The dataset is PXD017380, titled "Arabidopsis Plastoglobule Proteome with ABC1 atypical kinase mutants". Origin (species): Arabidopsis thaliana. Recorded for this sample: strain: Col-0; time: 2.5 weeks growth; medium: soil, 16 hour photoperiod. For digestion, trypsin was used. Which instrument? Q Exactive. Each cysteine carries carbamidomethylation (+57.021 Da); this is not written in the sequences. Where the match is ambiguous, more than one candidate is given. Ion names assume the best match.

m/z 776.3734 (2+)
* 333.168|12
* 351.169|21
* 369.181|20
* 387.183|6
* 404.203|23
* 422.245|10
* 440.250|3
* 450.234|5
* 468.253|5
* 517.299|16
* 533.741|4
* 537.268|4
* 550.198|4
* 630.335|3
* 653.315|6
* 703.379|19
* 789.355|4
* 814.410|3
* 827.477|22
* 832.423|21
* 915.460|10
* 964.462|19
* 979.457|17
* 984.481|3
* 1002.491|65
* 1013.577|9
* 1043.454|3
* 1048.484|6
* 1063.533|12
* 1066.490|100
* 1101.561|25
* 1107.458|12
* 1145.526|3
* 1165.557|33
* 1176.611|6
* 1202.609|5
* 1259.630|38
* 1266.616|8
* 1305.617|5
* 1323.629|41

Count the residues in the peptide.
The peptide is 14 residues long.

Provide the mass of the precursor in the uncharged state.
1550.732 Da, the result of (m/z minus 1.00728) times 2.

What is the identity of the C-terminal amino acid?
Lysine, i.e. K.

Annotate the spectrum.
{"y5": 517.299, "y6 +W": 703.379, "y7 +E": 832.423, "y8 +M[Oxidation]": 979.457, "y9 +S": 1066.490, "y10 +V": 1165.557, "y11 +T": 1266.616, "y12 +G": 1323.629, "y7-H2O": 814.410, "y8-CH4SO": 915.460, "y9-CH4SO": 1002.491, "y9-H2O": 1048.484, "y10-CH4SO": 1101.561, "y11-CH4SO": 1202.609, "y12-CH4SO": 1259.630, "y12-H2O": 1305.617, "y12-H2O++": 653.315, "b4-H2O": 369.181, "int SM[Oxidation]EW": 550.198}

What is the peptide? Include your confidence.
  EVGTVSM[Oxidation]EWLAGEK (99%)

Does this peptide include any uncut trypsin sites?
No site was missed.